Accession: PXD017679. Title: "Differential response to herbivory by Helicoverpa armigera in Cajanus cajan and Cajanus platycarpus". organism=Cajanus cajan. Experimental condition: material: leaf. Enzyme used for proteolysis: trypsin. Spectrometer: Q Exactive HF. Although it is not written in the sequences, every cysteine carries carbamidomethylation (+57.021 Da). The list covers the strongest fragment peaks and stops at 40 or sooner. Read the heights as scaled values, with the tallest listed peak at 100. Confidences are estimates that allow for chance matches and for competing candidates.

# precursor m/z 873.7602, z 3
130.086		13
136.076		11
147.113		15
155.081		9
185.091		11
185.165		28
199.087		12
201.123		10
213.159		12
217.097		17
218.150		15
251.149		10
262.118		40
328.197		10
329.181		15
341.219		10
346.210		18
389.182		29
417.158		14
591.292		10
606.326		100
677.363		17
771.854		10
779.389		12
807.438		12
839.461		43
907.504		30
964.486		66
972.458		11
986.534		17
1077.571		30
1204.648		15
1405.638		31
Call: FNFGDKGYLSFEHITWAPYQAK
Confidence: high, 90%
PTMs: none; Formula: C126H171N29O33; Calculated mass: 2618.2594 Da; Matched intensity: 63%; Bond coverage: 9 of 21; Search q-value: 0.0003; From protein: Xaa-Pro aminopeptidase (KK1_013029, A0A151TI69); Measured neutral mass: 2618.259 Da
What each peak is:
y(5) 606.326
y(8) 964.486
b(2) 262.118
b(12) 1405.638
y(9) 1077.571
internal PYQ 389.182
y(3) 346.210
y(6) 677.363
y(1) 147.113
y(2) 218.150
y(3)-17 329.181
y(1)-17 130.086
imm(Y) 136.076
b(13)^2+ 771.854
internal HI 251.149
y(2)-17 201.123
y(3)-18 328.197